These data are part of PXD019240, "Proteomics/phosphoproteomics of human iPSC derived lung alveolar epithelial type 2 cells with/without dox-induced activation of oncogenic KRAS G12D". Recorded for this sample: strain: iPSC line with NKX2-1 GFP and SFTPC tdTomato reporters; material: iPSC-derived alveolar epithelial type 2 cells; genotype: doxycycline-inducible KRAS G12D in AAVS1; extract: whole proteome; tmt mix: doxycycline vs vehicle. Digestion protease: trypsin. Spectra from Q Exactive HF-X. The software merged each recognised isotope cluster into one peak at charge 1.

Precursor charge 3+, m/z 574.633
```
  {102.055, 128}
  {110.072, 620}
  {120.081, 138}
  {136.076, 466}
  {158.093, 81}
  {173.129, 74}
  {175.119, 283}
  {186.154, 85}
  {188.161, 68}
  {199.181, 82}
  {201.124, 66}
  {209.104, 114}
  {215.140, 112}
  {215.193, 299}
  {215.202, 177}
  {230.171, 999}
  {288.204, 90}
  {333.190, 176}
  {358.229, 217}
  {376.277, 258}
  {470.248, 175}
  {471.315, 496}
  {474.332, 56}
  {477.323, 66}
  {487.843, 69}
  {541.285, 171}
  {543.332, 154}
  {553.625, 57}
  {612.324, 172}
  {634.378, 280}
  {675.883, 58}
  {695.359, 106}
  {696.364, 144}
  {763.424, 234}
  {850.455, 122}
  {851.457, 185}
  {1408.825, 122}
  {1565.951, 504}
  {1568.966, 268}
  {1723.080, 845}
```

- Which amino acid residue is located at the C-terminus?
  It is arginine (R).

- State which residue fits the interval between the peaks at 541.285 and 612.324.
  Observed 71.039, residue mass 71.037, matched to alanine (A).

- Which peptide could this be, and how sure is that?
  [+229.1629]-QLYESLM[+15.9949]AAHASR [high]

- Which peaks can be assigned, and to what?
  230.171 = cleaved tag; 110.072 = imm(H); 471.315 = b2; 136.076 = imm(Y); 175.119 = y1; 634.378 = b3; 763.424 = b4; 358.229 = b1; 333.190 = y3; 470.248 = y4; 612.324 = y6; 541.285 = y5; 102.055 = imm(E); 850.455 = b5; 209.104 = internal AH; 695.359 = b10++; 158.093 = y1-NH3; 173.129 = internal SL-CO; 201.124 = internal SL